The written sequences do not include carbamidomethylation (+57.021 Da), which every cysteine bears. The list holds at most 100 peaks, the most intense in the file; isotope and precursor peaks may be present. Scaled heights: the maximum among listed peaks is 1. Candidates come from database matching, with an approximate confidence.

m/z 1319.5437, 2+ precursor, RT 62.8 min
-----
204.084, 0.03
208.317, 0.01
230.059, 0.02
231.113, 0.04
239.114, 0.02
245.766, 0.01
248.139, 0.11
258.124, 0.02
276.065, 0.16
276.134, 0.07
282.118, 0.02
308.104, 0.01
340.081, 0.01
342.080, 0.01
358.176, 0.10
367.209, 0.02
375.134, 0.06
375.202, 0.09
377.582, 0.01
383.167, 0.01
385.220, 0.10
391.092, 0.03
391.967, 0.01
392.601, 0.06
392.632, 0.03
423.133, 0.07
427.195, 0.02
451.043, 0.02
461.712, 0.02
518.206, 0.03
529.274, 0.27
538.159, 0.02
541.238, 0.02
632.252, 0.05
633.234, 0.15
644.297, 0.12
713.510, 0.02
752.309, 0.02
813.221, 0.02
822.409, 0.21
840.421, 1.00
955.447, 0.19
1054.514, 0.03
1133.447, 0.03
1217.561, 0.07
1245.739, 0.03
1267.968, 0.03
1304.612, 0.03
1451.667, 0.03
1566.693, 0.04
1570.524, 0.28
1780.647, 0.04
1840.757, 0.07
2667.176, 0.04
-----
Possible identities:
1) QFVCDFCDDFSYVDPVDGSHTK (0.99)
PTMs: only the fixed ones
Error: -2.3 ppm
Backbone bonds with an ion: 11 of 21
Observed mass: 2637.073 Da
Peak identities:
internal HT 239.11
a2 248.14
b2-H2O 258.12
internal CD 276.07
b2 276.13
internal GSH 282.12
internal FC 308.10
b3-NH3 358.18
y3-H2O 367.21
internal VCD 375.13
b3 375.20
internal GSHT 383.17
y3 385.22
internal CDD 391.09
internal CDF 423.13
b4-NH3 518.21
y5 529.27
internal DFCD 538.16
b5-H2O 632.25
b5-NH3 633.23
y6 644.30
y8-H2O 822.41
y8 840.42
y9 955.45
y10 1054.51
y12 1304.61
y13 1451.67
y14 1566.69
b14-H2O 1780.65

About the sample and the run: The sample was taken from Schistosoma mansoni. Adult worms perfused from mice at 45 days, fixed in RNAlater, microdissected; sonicated, RapiGest denaturation, reduction/alkylation, trypsin digestion; nano-LC-MS/MS DDA on Q Exactive HF, Orbitrap Fusion (CID/HCD) or Q Exactive (geLC). Conditions of this sample: material: esophageal fragment; time: adult, 45 days after mouse infection. Peptides were generated by digestion with trypsin.